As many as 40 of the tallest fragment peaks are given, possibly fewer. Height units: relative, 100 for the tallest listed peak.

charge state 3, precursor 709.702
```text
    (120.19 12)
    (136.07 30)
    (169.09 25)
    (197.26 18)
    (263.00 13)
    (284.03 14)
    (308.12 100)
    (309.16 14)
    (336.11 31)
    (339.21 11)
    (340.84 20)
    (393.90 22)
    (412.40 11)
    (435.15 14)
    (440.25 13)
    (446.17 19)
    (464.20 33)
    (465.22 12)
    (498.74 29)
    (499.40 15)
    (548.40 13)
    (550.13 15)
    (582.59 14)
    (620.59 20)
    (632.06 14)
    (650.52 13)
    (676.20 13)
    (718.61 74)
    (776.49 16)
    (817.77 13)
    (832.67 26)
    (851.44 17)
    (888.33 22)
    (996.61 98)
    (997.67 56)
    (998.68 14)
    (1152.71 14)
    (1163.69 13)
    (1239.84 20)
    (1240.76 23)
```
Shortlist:
1. [Carbamidomethyl]-DYQLDPVSGVPLHVDFLR, 0.65
2. something unlisted, 0.35
Neutral mass: 2126.084 Da
Fragment annotation: immonium F = 120.19, immonium Y = 136.07, a_2 = 308.12, b_2 = 336.11, y_6++ = 393.90, y_3 = 435.15, b_3-H2O = 446.17, b_3 = 464.20, b_3 isotope = 465.22, y_8++ = 498.74, y_9++ = 548.40, y_4 = 550.13, y_11++ = 620.59, y_13++ = 718.61, y_15++ = 832.67, b_7 = 888.33, y_8 = 996.61, y_8 isotope = 997.67, y_10 = 1152.71, y_11 = 1239.84

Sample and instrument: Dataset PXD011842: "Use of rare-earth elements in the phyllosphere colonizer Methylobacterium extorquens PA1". Sample organism: Methylorubrum extorquens PA1. Experimental condition: strain: PA1; material: bacterial cells. Protease for the digest: trypsin. The peptide ions were fragmented by HCD; the mass spectrometer was Orbitrap Fusion. Fragment m/z values are accurate only to about 0.5.